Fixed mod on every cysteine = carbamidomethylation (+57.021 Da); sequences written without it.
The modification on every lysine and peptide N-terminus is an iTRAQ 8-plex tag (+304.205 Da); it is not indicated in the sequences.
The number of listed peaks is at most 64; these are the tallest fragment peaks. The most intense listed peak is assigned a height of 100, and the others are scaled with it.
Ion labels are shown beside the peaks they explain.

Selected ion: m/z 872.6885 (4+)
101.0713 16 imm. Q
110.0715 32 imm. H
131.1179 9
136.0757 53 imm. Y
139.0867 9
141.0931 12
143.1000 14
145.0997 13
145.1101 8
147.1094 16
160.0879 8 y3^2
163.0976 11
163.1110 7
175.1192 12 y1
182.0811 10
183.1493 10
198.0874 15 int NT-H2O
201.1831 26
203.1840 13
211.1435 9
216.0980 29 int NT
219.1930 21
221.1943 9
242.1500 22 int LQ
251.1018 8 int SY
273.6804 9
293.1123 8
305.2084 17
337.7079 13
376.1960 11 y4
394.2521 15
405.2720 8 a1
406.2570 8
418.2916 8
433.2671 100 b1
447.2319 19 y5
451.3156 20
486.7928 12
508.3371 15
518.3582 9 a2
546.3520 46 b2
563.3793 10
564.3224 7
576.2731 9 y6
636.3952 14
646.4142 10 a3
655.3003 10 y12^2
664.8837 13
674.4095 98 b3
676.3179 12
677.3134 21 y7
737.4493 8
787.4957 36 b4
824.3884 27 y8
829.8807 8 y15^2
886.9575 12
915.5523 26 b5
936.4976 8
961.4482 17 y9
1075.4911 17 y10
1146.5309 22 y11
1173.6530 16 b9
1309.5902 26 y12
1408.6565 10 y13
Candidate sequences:
1. QLQLQGGSGLNTGSALSYVYANHFTEAGGSR, 99%
Matched intensity: 65% | Cleavages seen: 19 of 30 | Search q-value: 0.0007 | Organism: Homo sapiens | Order not fixed by the main ion series: G6-G9, L10-L16, S17-Y18, G29-S30

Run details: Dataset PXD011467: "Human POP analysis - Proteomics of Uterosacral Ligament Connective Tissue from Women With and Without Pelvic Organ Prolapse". Sample from Homo sapiens. The sample: material: uterosacral ligament connective tissue. Proteolysis: trypsin. The instrument was Q Exactive.